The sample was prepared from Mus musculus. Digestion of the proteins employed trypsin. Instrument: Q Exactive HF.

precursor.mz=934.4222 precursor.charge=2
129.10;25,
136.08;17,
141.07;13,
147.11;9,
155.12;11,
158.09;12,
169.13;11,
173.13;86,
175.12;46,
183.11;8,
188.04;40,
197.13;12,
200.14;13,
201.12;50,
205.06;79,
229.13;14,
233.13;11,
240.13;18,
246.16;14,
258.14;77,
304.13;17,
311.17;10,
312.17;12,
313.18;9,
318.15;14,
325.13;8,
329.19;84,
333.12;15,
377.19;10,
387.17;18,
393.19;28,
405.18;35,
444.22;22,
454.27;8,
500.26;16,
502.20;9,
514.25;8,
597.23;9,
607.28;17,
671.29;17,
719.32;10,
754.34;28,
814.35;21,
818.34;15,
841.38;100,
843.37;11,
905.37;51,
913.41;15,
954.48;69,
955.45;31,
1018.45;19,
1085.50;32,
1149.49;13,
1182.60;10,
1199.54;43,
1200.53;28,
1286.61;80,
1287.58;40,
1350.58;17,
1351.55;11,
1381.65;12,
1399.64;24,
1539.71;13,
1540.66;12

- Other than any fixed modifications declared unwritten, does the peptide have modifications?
  Yes, it bears oxidation on M4 and oxidation on M14.

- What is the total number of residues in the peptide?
  Length: 16 residues.

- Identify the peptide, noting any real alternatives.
  TVGM(+15.99)LSNMISFYDM(+15.99)AR
Confidence: 0.99

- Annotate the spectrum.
  136.08 -> immonium Y, 158.09 -> y1-NH3, 173.13 -> a2, 175.12 -> y1, 183.11 -> b2-H2O, 201.12 -> b2, 229.13 -> y2-NH3, 240.13 -> b3-H2O, 246.16 -> y2, 258.14 -> b3, 304.13 -> int(VGM(+15.99)), 329.19 -> y3-CH4SO, 333.12 -> int(SNM), 387.17 -> b4-H2O, 393.19 -> y3, 405.18 -> b4, 444.22 -> y4-CH4SO, 500.26 -> b5-H2O, 607.28 -> y5-CH4SO, 671.29 -> y5, 754.34 -> y6-CH4SO, 818.34 -> y6, 841.38 -> y7-CH4SO, 905.37 -> y7, 1018.45 -> y8, 1085.50 -> y9-CH4SO, 1149.49 -> y9, 1199.54 -> y10-CH4SO, 1350.58 -> y11

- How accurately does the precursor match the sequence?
  m/z calculated: 934.4230. Resulting error: -0.8 ppm.